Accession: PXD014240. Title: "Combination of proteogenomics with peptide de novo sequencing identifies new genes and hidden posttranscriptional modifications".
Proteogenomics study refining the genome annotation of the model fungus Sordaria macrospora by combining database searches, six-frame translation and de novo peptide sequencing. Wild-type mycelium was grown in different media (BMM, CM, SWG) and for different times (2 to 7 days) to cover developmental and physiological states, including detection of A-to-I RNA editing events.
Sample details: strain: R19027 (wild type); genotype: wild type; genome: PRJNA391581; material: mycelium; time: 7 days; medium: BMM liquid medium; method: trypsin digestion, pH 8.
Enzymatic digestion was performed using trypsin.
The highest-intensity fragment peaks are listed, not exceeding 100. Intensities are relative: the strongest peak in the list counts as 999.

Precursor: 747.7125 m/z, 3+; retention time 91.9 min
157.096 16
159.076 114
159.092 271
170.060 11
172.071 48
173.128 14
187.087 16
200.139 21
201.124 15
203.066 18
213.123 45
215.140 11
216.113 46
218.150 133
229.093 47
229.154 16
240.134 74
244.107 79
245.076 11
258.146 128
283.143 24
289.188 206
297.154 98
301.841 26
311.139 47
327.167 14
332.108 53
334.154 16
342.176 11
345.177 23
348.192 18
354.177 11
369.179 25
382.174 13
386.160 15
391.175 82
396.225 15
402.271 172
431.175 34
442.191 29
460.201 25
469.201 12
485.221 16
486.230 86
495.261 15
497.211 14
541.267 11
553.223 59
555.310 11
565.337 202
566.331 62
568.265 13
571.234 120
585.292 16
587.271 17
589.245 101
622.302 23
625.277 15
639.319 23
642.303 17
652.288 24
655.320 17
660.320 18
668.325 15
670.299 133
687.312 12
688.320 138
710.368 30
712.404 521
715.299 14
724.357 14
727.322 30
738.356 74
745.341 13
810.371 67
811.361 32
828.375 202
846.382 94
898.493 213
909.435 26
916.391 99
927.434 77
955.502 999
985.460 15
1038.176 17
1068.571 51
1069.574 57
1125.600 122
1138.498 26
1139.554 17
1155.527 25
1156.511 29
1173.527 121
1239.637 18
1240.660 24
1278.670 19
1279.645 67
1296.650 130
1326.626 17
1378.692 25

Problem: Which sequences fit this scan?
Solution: TGVSDEVGTVGNGLGWFYLAAK (high, 99%)

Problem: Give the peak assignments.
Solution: internal GV at 157.096; b2 at 159.076; W immonium at 159.092; internal GN at 172.071; y2-18 at 200.139; y2-17 at 201.124; internal SD at 203.066; internal GW-28 at 216.113; y2 at 218.150; internal GNG at 229.093; b3-18 at 240.134; internal GW at 244.107; internal DE at 245.076; b3 at 258.146; internal FY-28 at 283.143; y3 at 289.188; internal FY at 311.139; b4-18 at 327.167; internal SDE at 332.108; internal WF at 334.154; internal GNGL at 342.176; b4 at 345.177; y6-17(2+) at 348.192; internal GWF at 391.175; y4 at 402.271; internal VSDE at 431.175; b5-18 at 442.191; b5 at 460.201; internal FYLA at 495.261; y5 at 565.337; b6-18 at 571.234; b6 at 589.245; a7 at 660.320; b7-18 at 670.299; b7 at 688.320; y6 at 712.404; b8-18 at 727.322; b8 at 745.341; b9-18 at 828.375; b9 at 846.382; y7 at 898.493; b10-18 at 927.434; y8 at 955.502; y9 at 1068.571; y9 M+1 at 1069.574; y10 at 1125.600; b13-18 at 1155.527; b13-17 at 1156.511; b13 at 1173.527; y11 at 1239.637; y12-17 at 1279.645; y12 at 1296.650; b15-17 at 1326.626; y13-17 at 1378.692